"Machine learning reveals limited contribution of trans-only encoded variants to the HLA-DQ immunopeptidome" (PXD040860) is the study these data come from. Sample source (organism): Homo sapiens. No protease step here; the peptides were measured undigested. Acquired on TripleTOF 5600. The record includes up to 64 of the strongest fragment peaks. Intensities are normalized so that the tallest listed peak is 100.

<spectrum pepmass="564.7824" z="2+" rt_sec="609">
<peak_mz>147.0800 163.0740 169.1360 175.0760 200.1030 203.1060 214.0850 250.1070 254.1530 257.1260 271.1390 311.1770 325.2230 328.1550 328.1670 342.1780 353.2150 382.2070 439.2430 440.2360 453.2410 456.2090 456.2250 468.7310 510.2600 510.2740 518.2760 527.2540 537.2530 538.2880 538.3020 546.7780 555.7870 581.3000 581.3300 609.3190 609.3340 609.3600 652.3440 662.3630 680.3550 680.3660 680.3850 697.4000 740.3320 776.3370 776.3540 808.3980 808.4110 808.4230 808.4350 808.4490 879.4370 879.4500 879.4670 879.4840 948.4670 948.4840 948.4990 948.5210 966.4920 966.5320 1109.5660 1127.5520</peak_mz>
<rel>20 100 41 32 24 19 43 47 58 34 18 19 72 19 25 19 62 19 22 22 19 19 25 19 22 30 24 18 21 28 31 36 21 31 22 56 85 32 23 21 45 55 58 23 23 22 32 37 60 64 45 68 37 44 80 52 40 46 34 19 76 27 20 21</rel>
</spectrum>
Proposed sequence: VGPVGGAAAQASSG [99%]
Modified residues: none | Precursor error: -6.1 ppm | Bond coverage: 8 of 13 | Protein match: Synergin gamma (SYNRG, Q9UMZ2) | Residues: 427-440 | Organism: Homo sapiens
Matched peaks: 163.0740 [y2]; 609.3340 [b8]; 879.4670 [b11]; 966.4920 [b12]; 325.2230 [a4]; 353.2150 [b4]; 254.1530 [b3]; 680.3660 [b9]; 250.1070 [y3]; 948.4840 [b12-H2O]; 808.4350 [b10]; 257.1260 [GGAA internal]; 776.3540 [y10]; 538.3020 [b7]; 200.1030 [GAA internal]; 555.7870 [precursor-H2O²⁺]; 662.3630 [b9-H2O]; 342.1780 [AAAQ internal]; 382.2070 [PVGGA internal]; 453.2410 [PVGGAA internal]; 311.1770 [GPVG internal]; 271.1390 [AAQ internal]